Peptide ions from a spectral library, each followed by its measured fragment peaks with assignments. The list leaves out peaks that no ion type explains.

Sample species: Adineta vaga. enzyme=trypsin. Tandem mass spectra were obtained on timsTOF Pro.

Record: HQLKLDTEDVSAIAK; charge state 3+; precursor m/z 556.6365
218.150 31 y2
249.097 21 b2-NH3
266.123 18 b2
361.197 30 b3-H2O
379.215 61 b3
489.305 92 y5
507.307 44 b4
540.772 53 b9^2+
550.640 17 parent-H2O^3+
550.970 41 parent-NH3^3+
581.295 29 y11^2+
588.376 41 y6
590.311 29 b10^2+
624.816 28 b11-H2O^2+
633.819 30 b11^2+
660.341 31 b12-H2O^2+
717.410 19 b6-H2O
735.419 18 b6
757.394 37 y14-NH3^2+
818.457 18 b7-H2O
832.443 100 y8
933.485 22 y9
1048.518 49 y10
1289.710 24 y12
Estimated confidence: 0.99

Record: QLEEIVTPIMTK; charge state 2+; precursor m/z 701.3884
241.082 5 internal EE-H2O
242.149 5 b2
248.161 4 y2
259.092 9 internal EE
353.183 6 b3-H2O
354.167 18 b3-NH3
371.194 11 b3
372.178 7 internal LEE
379.203 13 y3
443.234 5 internal TPIM
471.243 3 internal EEIV
482.226 12 b4-H2O
483.210 36 b4-NH3
492.286 4 y4
500.236 15 b4
571.328 3 y5-H2O
589.338 79 y5
613.320 10 b5
672.378 6 y6-H2O
690.387 73 y6
695.363 7 b6-NH3
712.389 4 b6
771.444 6 y7-H2O
789.455 100 y7
795.418 15 b7-H2O
813.434 3 b7
902.539 44 y8
1005.564 7 b9-H2O
1031.580 39 y9
1142.618 3 y10-H2O
1160.623 47 y10
1273.705 5 y11
1401.765 19 parent
Estimated confidence: 0.99

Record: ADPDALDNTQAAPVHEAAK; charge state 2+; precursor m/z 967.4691
289.189 1 y3
397.207 2 internal PDAL
418.222 1 y4
470.187 2 b5
512.233 4 internal PDALD
537.282 1 y5-H2O
555.285 9 y5
583.276 3 b6
605.301 1 internal PVHEAA
698.303 4 b7
733.398 1 y7-H2O
751.408 15 y7
822.455 3 y8
865.436 1 y17-H2O^2+
893.476 3 y9
913.383 2 b9
1021.542 1 y10
1165.518 1 b12-H2O
1183.521 1 b12
1236.618 1 y12
1747.859 29 y17
1933.927 100 parent
Estimated confidence: 0.99